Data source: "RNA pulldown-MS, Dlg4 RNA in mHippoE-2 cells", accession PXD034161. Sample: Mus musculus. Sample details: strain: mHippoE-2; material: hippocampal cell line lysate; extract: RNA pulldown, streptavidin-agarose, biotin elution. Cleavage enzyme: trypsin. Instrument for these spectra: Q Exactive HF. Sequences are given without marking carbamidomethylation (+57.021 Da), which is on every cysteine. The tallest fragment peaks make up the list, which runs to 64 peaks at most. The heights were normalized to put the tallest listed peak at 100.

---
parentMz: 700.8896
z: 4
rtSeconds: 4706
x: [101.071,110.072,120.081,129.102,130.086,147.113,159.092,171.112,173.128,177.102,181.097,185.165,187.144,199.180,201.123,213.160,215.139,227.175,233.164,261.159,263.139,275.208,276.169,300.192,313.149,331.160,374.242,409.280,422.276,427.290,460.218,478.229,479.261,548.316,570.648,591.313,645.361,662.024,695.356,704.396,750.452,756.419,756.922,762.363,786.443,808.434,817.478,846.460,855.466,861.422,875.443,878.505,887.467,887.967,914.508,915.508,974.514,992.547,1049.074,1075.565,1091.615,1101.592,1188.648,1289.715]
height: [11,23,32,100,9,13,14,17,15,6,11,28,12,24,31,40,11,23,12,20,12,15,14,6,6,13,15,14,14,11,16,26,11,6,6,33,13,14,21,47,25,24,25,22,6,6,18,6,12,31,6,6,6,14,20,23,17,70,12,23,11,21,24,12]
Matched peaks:
ion	m/z
y1	147.113
y2	275.208
y3	422.276
y6	750.452
y7	878.505
y8	992.547
y9	1091.615
y11	1289.715
y11^2	645.361
y15^2	887.467
y17^3	662.024
y18^2	1049.074
b3	331.160
b4	478.229
b5	591.313
b6	704.396
b7	817.478
b13^2	756.419
b15^2	855.466
b15^3	570.648
y1-H2O	129.102
y1-NH3	130.086
b3-H2O	313.149
b4-H2O	460.218
b15-H2O^2	846.460
int(FLI)	374.242
int(PLHSL)	548.316
int(PLHSLM(+15.99))	695.356
imm Q	101.071
imm H	110.072
imm F	120.081
b13^2+i	756.922
Top hit: SDKFLIIPLHSLM(+15.99)PTVNQTQVFKK, high
Elemental formula: C129H210N32O35S; Error: -2.3 ppm; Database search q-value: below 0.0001; Protein's organism: Mus musculus